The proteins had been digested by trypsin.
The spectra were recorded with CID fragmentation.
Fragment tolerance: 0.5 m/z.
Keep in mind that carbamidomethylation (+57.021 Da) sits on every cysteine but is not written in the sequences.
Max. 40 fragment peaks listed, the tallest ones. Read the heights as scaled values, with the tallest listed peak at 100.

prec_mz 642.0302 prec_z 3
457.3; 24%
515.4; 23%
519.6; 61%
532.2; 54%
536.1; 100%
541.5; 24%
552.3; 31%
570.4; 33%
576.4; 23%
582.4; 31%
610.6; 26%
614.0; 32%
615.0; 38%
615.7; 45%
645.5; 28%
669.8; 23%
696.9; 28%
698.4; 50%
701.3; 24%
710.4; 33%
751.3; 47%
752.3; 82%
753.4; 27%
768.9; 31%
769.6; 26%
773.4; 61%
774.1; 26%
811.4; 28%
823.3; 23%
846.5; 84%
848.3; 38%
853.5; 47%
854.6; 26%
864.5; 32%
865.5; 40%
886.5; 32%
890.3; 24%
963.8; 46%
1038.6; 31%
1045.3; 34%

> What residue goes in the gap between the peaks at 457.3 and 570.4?
The two peaks differ by 113.1; this matches leucine or isoleucine (L/I), residue mass 113.1.

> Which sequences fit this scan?
TQQVLQLQVLQLQQEK (prob. 99%)

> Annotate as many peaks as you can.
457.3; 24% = b4
515.4; 23% = none
519.6; 61% = none
532.2; 54% = y4
536.1; 100% = none
541.5; 24% = none
552.3; 31% = b5-18
570.4; 33% = b5
576.4; 23% = b10(2+)
582.4; 31% = none
610.6; 26% = none
614.0; 32% = y10(2+)
615.0; 38% = none
615.7; 45% = none
645.5; 28% = y5
669.8; 23% = none
696.9; 28% = b12(2+)
698.4; 50% = b6
701.3; 24% = none
710.4; 33% = none
751.3; 47% = none
752.3; 82% = none
753.4; 27% = none
768.9; 31% = none
769.6; 26% = none
773.4; 61% = y6
774.1; 26% = none
811.4; 28% = b7
823.3; 23% = none
846.5; 84% = none
848.3; 38% = y14(2+)
853.5; 47% = none
854.6; 26% = none
864.5; 32% = none
865.5; 40% = none
886.5; 32% = y7
890.3; 24% = none
963.8; 46% = none
1038.6; 31% = b9
1045.3; 34% = none

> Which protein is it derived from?
Leucine zipper putative tumor suppressor 1 (Lzts1, P60853, Mus musculus), residues 325 to 340 (shared; other genes: 1).

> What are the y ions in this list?
y4, y5, y6, y7, y10 and y14.